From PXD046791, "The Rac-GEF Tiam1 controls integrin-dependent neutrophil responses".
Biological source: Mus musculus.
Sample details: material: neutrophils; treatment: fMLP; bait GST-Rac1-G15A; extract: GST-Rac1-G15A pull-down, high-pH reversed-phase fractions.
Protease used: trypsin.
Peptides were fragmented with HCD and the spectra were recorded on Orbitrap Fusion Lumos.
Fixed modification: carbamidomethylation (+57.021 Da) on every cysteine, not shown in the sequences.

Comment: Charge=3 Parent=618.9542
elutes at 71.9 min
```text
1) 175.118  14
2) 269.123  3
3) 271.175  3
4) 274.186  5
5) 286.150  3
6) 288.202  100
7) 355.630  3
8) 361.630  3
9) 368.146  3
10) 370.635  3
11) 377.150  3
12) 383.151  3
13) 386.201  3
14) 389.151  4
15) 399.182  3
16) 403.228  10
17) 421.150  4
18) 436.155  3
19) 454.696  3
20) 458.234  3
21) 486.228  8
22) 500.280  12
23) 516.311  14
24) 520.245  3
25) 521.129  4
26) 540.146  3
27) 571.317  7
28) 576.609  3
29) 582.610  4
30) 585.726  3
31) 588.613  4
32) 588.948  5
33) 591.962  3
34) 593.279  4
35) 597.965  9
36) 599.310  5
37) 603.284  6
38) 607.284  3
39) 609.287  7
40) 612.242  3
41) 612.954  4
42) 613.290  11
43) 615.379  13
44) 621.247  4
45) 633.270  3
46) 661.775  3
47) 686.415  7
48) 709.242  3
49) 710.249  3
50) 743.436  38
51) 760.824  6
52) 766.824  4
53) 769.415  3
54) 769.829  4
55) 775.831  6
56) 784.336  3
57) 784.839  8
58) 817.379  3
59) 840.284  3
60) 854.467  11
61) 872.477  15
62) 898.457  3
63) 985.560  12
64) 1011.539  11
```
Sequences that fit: unidentified
Observed mass: 1853.841 Da